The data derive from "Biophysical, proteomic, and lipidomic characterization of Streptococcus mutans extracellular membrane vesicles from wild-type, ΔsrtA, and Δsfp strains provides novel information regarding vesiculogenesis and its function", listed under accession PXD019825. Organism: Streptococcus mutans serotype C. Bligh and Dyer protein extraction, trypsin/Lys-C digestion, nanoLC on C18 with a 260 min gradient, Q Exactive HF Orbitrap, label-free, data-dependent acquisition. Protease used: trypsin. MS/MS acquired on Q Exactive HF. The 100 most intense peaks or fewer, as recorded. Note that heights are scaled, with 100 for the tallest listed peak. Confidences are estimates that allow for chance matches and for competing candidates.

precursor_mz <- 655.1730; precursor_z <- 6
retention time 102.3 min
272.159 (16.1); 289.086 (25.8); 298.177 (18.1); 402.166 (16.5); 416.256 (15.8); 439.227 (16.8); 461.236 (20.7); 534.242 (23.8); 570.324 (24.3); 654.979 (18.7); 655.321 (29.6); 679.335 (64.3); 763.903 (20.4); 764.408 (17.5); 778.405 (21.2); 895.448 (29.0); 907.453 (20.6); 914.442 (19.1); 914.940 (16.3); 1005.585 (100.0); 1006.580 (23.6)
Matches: {"LSALQGVPVTYVFTHDSIAVGEDGPTHEPIEHLAGLR": "60%"}
Fragment annotation: 1005.59 = y9+ | 570.32 = b6+ | 1006.58 = y9+ iso1 | 778.41 = y7-NH3+ | 461.24 = internal-PVTY | 763.90 = y14++ | 914.44 = y17++ | 764.41 = y14++ iso1 | 914.94 = y17++ iso1 | 272.16 = b3+ | 416.26 = y4+